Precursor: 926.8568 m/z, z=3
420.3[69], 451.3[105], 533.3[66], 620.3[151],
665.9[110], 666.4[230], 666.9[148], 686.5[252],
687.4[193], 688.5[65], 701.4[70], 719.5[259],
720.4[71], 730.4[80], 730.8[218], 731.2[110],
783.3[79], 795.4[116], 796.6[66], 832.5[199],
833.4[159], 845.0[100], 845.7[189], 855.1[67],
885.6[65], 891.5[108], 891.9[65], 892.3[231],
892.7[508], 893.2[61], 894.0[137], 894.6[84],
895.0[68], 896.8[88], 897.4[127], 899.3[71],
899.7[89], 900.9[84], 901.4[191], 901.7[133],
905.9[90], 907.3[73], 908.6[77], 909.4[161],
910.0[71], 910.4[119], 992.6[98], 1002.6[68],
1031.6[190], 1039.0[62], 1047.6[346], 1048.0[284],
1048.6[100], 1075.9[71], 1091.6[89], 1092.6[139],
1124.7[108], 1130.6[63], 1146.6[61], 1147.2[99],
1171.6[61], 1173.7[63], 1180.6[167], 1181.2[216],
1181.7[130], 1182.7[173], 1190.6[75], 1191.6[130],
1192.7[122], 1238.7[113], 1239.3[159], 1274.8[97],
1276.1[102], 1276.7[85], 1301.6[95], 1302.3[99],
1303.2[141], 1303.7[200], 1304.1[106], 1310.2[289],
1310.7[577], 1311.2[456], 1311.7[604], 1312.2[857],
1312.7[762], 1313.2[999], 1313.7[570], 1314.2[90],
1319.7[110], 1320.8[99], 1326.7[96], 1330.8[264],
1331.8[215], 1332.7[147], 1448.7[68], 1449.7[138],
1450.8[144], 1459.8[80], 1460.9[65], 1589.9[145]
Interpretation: [+304.2071]-DLSVIC[+57.0215]VVEEPK[+304.2071]DVVAIER
Chance of being right: 0.99
Modifications: a TMTpro tag on the N-terminus, carbamidomethylation on C6 and a TMTpro tag on K12; Elemental formula: C110[13C]14H210N26[15N]4O38S; Explained intensity: 21%; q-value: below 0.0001; Species: Streptomyces formicae; Observed mass: 2777.549 Da; Residues the ladder does not order: P11-D13, V14-I17
Explained peaks: 420.3 b1, 533.3 b2, 620.3 b3, 666.4 y9^2+, 686.5 y6, 701.4 b4-18, 719.5 b4, 720.4 b4 iso1, 730.8 y10^2+, 783.3 y7-18, 795.4 y11^2+, 832.5 b5, 845.0 y12^2+, 894.0 y13^2+, 992.6 b6, 1091.6 b7, 1180.6 y18^2+, 1190.6 b8, 1238.7 b17^2+, 1303.2 b18^2+, 1319.7 b9, 1320.8 b9 iso1, 1330.8 y9, 1331.8 y9 iso1, 1448.7 b10, 1459.8 y10, 1460.9 y10 iso1

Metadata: The sample material stems from Streptomyces formicae. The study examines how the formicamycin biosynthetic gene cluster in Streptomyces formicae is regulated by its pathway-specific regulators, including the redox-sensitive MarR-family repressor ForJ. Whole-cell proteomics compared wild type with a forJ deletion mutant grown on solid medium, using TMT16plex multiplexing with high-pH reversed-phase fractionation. Recorded for this sample: material: whole-cell biomass; medium: SFM agar; time: 5 days growth. Protein cleavage by trypsin. Fragmentation by CID; spectra measured on Orbitrap Eclipse. Expect fragment mass errors of up to 0.5 m/z.